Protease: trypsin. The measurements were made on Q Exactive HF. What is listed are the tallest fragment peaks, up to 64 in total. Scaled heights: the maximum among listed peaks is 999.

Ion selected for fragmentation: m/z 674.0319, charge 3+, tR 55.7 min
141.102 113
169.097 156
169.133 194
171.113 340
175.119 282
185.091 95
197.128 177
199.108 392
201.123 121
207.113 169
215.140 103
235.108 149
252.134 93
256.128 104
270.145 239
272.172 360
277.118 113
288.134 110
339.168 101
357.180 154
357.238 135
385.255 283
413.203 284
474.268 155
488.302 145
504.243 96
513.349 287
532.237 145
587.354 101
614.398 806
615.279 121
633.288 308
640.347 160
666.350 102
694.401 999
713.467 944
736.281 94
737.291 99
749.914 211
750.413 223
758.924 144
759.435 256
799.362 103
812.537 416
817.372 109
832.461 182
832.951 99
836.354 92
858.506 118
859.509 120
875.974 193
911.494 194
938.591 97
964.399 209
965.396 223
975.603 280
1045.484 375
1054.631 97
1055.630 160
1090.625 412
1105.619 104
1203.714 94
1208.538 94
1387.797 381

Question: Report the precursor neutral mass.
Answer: Neutral mass = 3 × (m/z − 1.00728) = 2019.074 Da.

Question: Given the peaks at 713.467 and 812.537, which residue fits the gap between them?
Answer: The gap is 99.070, which matches valine (V), residue mass 99.068.

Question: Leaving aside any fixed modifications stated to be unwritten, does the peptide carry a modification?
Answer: No, none to report.

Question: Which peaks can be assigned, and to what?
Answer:
- y1 +R, 175.119
- y2 +P, 272.172
- y3 +I, 385.255
- y4 +K, 513.349
- y5 +T, 614.398
- y6 +V, 713.467
- y6²⁺, 357.238
- y7 +V, 812.537
- y8 +Y, 975.603
- y8²⁺, 488.302
- y9 +D, 1090.625
- y10 +I, 1203.714
- y12 +PS, 1387.797
- y12²⁺, 694.401
- y13²⁺ +E, 758.924
- y14²⁺ +F, 832.461
- y15²⁺ +S, 875.974
- y16²⁺ +A, 911.494
- y17³⁺ +P, 640.347
- b2 +TP, 199.108
- b3 +A, 270.145
- b4 +S, 357.180
- b5 +F, 504.243
- b6 +E, 633.288
- b8 +PS, 817.372
- b10 +ID, 1045.484
- b11 +Y, 1208.538
- y13-H2O²⁺, 749.914
- y13-NH3²⁺, 750.413
- b3-H2O, 252.134
- b4-H2O, 339.168
- b6-H2O, 615.279
- b8-H2O, 799.362
- a2, 171.113
- PA-CO internal, 141.102
- PA internal, 169.097
- PS internal, 185.091
- SI internal, 201.123
- SF-CO internal, 207.113
- SF internal, 235.108
- PAS internal, 256.128
- FE internal, 277.118
- PSID internal, 413.203
- PASFE internal, 532.237

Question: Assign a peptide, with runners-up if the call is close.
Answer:
* TPASFEPSIDYVVTKIPR - firm, 98%